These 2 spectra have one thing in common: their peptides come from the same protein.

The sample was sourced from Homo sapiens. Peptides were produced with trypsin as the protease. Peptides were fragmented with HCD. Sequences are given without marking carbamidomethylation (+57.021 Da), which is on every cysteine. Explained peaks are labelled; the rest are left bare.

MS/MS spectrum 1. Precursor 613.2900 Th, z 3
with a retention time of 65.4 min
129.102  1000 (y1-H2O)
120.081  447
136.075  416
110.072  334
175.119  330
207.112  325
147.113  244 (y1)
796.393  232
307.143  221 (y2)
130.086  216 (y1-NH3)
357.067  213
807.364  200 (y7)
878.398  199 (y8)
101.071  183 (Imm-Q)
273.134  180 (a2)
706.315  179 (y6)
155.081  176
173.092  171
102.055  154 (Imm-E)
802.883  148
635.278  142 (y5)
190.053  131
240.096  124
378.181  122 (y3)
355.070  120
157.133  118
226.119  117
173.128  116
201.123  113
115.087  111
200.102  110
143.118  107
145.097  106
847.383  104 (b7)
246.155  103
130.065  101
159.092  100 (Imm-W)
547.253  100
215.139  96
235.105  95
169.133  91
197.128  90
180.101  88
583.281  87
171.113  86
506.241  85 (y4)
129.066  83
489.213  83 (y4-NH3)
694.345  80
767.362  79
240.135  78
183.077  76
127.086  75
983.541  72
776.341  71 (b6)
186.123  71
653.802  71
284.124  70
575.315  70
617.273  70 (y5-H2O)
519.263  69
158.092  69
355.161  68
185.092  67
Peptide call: NWKAM[Oxidation]EALATAEQACK [near certain, 99%]

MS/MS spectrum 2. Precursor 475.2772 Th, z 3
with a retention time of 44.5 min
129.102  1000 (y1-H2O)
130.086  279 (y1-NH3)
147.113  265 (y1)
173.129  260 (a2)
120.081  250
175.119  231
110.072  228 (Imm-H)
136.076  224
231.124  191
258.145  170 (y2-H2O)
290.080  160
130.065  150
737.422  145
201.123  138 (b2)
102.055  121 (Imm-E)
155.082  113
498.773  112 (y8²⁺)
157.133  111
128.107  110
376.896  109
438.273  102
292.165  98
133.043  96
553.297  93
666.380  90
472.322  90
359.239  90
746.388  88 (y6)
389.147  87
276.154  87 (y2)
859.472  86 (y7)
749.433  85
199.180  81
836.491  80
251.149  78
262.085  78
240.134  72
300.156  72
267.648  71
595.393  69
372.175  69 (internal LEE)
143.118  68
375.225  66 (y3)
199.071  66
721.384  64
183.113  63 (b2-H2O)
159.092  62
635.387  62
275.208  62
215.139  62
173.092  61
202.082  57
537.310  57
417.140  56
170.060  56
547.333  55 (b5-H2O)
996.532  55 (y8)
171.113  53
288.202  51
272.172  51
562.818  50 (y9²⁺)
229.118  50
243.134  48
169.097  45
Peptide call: VTVKHLEEIVEK [near certain, 99%]

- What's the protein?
  Ribosome-binding protein 1 (RRBP1, Q9P2E9).

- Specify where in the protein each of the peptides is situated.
  NWKAMEALATAEQACK (1024-1039), VTVKHLEEIVEK (1172-1183).

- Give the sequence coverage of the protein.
  2% of the sequence (28 out of 1410 residues).